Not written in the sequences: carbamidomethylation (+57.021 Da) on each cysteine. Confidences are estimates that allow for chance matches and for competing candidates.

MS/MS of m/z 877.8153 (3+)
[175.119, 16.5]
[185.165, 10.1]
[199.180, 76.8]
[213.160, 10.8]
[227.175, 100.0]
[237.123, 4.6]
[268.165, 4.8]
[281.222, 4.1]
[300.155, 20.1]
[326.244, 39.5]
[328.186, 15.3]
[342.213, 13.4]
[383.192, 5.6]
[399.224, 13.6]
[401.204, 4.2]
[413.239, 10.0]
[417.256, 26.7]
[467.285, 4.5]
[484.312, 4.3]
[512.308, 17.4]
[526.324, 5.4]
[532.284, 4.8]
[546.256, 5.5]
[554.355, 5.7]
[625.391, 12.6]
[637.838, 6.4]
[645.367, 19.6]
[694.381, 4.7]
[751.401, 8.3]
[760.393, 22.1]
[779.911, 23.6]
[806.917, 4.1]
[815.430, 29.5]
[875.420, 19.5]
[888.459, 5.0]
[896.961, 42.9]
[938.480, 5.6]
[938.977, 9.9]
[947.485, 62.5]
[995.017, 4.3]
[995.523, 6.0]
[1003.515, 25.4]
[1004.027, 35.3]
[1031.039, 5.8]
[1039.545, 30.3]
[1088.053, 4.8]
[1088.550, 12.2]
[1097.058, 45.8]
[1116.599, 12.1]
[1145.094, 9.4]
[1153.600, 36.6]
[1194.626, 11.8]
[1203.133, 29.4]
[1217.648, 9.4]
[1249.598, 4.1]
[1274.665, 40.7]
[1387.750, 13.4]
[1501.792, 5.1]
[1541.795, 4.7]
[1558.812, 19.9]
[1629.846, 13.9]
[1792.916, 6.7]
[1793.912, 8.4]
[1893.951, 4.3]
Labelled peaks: y1 = 175.119; y3 = 417.256; y4 = 532.284; y5 = 645.367; y6 = 760.393; y7 = 875.420; y8 = 1003.515; y9 = 1116.599; y10 = 1217.648; y11 = 1274.665; y11++ = 637.838; y12 = 1387.750; y12++ = 694.381; y13 = 1501.792; y13++ = 751.401; y14 = 1558.812; y14++ = 779.911; y15 = 1629.846; y15++ = 815.430; y16 = 1792.916; y16++ = 896.961; y17 = 1893.951; y17++ = 947.485; y18++ = 1004.027; y19++ = 1039.545; y20++ = 1097.058; y21++ = 1153.600; y22++ = 1203.133; b2 = 227.175; b3 = 326.244; b5 = 554.355; b6 = 625.391; y14-NH3 = 1541.795; y15-NH3++ = 806.917; y17-H2O++ = 938.480; y17-NH3++ = 938.977; y18-H2O++ = 995.017; y19-NH3++ = 1031.039; y20-H2O++ = 1088.053; y20-NH3++ = 1088.550; y21-NH3++ = 1145.094; y22-NH3++ = 1194.626; a2 = 199.180; internal IV-CO = 185.165; internal IV = 213.160; internal LDA = 300.155; internal VLD = 328.186; internal VLDA = 399.224; internal DALT = 401.204; internal LDAL = 413.239; y18-H2O++ 13C = 995.523; y16 13C = 1793.912
Putative peptide: IIVLDALTYAGNLGTIKDDIDNKR (prob. 99%)
Elemental formula: C116H195N31O38; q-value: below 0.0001; Protein match: dTDP-glucose 4,6-dehydratase (PI172_0935, A0AAD1BHS9); Location: 33-56; Species: Prevotella intermedia; Order not shown by the fragments: N22-K23

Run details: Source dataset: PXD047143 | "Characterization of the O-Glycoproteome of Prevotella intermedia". In terms of species, the sample is from Prevotella intermedia ATCC 25611 = DSM 20706. Conditions of this sample: strain: ATCC 25611. The proteins had been digested by trypsin. The instrument in this experiment was Orbitrap Fusion Lumos.